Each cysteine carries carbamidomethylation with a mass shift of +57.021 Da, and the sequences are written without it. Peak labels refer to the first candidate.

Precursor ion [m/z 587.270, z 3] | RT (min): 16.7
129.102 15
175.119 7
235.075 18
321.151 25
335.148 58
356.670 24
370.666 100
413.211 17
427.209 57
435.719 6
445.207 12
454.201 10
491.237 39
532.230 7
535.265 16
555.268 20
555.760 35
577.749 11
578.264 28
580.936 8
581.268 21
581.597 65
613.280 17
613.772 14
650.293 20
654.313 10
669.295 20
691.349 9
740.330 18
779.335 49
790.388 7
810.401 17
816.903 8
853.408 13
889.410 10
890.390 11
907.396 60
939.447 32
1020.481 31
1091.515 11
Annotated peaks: 175.119 -> y1; 535.265 -> y4; 650.293 -> y5; 779.335 -> y6; 907.396 -> y7; 454.201 -> y7++; 1020.481 -> y8; 1091.515 -> y9; 532.230 -> b4; 669.295 -> b5; 335.148 -> b5++; 740.330 -> b6; 370.666 -> b6++; 853.408 -> b7; 427.209 -> b7++; 491.237 -> b8++; 555.760 -> b9++; 581.268 -> parent-H2O+++; 581.597 -> parent-NH3+++
Top candidate: SRQCHALQEDMQTR
How sure: 0.99
Neutral mass: 1758.788 Da | Stretches of unproven order: S1-C4, M11-T13

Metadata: Conditions of this sample: run type: standard. Peptides were fragmented with HCD. Origin: chemical peptide synthesis.